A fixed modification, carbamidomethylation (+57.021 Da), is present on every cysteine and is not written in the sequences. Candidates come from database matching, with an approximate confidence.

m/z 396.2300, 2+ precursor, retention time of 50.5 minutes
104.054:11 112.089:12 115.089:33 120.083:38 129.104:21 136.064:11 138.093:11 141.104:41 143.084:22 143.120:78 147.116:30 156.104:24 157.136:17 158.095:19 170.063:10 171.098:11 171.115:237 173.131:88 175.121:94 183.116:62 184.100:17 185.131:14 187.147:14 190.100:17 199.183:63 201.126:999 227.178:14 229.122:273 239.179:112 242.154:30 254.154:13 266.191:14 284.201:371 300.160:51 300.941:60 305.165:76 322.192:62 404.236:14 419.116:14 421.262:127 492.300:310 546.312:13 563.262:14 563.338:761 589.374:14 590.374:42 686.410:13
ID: DLAAVFR
ID confidence: 99%
Mods: none; Formula: C36H58N10O10; Mass error: +14.8 ppm; Bonds covered: 5 of 6; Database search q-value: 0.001; Neutral mass: 790.445 Da
Assignments: 201.13: a2 | 563.34: y5 | 492.30: y4 | 229.12: b2 | 171.12: internal AV | 421.26: y3 | 175.12: y1 | 143.12: internal AV-CO | 305.17: y2-NH3 | 322.19: y2 | 300.16: b3 | 120.08: imm(F) | 115.09: internal AA-CO | 242.15: internal AAV | 143.08: internal AA | 158.10: y1-NH3 | 157.14: internal LA-CO | 404.24: y3-NH3 | 185.13: internal LA | 546.31: y5-NH3 | 112.09: imm(R-NH3)

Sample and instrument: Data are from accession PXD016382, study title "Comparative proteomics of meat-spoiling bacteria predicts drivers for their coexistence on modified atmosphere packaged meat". Conditions of this sample: material: bacterial cells; medium: meat simulation medium; time: exponential growth phase. Cleaved with trypsin. The mass spectrometer used was Q Exactive HF-X, with HCD as the fragmentation method.